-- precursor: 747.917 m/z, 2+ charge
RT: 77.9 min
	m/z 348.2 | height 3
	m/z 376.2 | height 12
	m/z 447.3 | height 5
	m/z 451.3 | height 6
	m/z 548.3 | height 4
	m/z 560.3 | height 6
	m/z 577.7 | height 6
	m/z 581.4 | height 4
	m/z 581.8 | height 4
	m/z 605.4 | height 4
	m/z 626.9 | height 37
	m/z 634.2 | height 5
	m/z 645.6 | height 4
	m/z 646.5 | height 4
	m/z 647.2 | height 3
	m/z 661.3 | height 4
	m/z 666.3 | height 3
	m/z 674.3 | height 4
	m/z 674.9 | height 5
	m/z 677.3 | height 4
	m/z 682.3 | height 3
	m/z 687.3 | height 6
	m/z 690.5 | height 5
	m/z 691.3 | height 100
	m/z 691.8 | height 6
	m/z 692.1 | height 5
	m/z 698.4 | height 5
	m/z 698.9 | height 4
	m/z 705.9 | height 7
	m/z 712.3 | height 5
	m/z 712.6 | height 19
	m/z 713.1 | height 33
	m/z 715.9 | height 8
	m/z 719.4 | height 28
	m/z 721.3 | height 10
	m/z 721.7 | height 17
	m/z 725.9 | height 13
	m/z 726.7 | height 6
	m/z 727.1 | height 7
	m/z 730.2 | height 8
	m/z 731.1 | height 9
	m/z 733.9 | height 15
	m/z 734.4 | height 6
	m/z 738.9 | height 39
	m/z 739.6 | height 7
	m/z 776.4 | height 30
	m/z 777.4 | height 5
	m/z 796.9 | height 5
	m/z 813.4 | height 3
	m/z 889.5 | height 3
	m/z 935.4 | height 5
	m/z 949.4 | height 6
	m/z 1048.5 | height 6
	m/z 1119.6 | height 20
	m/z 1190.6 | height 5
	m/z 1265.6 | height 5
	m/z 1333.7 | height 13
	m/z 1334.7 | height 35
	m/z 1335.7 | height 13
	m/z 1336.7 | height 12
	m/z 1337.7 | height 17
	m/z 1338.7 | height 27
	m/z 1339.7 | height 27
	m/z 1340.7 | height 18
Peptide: (+304.21)-AALTDLSC(+57.02)LAR - secure
PTMs: a TMTpro tag on the N-terminus and carbamidomethylation on C8; Share of listed intensity explained: 21%; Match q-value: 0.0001; Order not fixed by the main ion series: S7-R11
Ion assignments:
m/z 348.2: a1
m/z 376.2: b1
m/z 447.3: b2
m/z 661.3: b4
m/z 719.4: y6
m/z 738.9: precursor-H2O++
m/z 776.4: b5
m/z 777.4: b5 13C
m/z 889.5: b6
m/z 935.4: y8
m/z 1048.5: y9
m/z 1119.6: y10

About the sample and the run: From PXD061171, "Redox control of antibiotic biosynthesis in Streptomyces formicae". Organism of origin: Streptomyces formicae. The proteins were cleaved with trypsin. Precursors were fragmented using CID; instrument: Orbitrap Eclipse. Low-resolution MS/MS; allow 0.5 m/z on fragment masses.